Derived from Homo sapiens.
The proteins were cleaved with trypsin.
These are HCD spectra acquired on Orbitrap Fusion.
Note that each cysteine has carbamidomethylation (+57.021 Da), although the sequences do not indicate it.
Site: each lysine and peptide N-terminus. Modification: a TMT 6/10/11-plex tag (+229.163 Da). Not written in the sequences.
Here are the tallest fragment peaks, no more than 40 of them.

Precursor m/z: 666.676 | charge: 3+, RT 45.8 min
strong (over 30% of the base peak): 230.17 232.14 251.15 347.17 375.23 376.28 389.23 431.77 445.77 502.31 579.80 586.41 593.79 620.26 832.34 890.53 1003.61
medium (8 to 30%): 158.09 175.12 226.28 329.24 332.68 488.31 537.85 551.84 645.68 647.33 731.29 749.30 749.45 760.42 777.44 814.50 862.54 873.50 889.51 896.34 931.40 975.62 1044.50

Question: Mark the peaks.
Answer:
175.12: y1
232.14: y2
347.17: y3
620.26: y6
749.30: y7
896.34: y8
251.15: b2++
332.68: b3++
777.44: b4
389.23: b4++
890.53: b5
445.77: b5++
1003.61: b6
502.31: b6++
551.84: b7++
158.09: y1-NH3
731.29: y7-H2O
832.34: y8-CH4SO
1044.50: y10-CH4SO
647.33: b3-NH3
760.42: b4-NH3
873.50: b5-NH3
749.45: a4
862.54: a5
975.62: a6
230.17: whole tag

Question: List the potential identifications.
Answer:
1. RDYLLLVM(ox)EGTDDGR	0.99

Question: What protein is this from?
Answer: Adipocyte plasma membrane-associated protein (APMAP, Q9HDC9), residues 224 to 238.